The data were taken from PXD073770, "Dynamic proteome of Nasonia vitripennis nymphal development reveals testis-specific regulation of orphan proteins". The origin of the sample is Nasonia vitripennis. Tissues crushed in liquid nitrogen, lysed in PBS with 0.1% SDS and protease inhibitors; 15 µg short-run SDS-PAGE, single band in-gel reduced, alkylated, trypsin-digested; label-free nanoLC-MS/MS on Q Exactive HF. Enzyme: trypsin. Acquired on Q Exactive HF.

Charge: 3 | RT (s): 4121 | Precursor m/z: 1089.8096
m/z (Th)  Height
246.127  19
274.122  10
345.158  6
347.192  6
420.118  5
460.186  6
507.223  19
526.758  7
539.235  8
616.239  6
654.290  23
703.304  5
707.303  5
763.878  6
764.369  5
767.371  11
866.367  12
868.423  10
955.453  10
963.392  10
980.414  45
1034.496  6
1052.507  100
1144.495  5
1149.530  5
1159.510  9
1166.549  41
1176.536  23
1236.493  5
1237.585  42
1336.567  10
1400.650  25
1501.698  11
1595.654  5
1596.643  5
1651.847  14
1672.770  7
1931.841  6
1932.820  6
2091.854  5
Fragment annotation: 246.127 is a2+; 274.122 is b2+; 345.158 is b3+; 347.192 is y3+; 420.118 is C(cam)GSD internal; 460.186 is b4+; 507.223 is y4+; 526.758 is y9++; 539.235 is b9++; 616.239 is PVC(cam)GSD internal; 654.290 is y5+; 703.304 is b6+; 767.371 is y6+; 866.367 is b7+; 868.423 is y7+; 955.453 is y8+; 963.392 is b8-NH3+; 980.414 is b8+; 1034.496 is y9-H2O+; 1052.507 is y9+; 1144.495 is y21++; 1149.530 is y10-NH3+; 1159.510 is b10-NH3+; 1166.549 is y10+; 1176.536 is b10+; 1237.585 is y11+; 1336.567 is b11+; 1400.650 is y12+; 1501.698 is y13+; 1595.654 is b14+; 1672.770 is y15+; 1931.841 is y18+; 2091.854 is y19+
Matches:
  C(cam)IADKDYNPVC(cam)GSDGNTYANPSTLFC(cam)AEK, secure, 99%
Mods: carbamidomethylation on C1, carbamidomethylation on C11 and carbamidomethylation on C26
Chemical formula: C137H207N37O50S3
Calculated monoisotopic mass: 3266.3955 Da
Precursor mass error: +3.5 ppm
Bonds covered: 21 of 28
Observed mass: 3266.407 Da
Order not shown by the fragments: C1-I2, K5-D6, G12-D14, G15-N16, A27-K29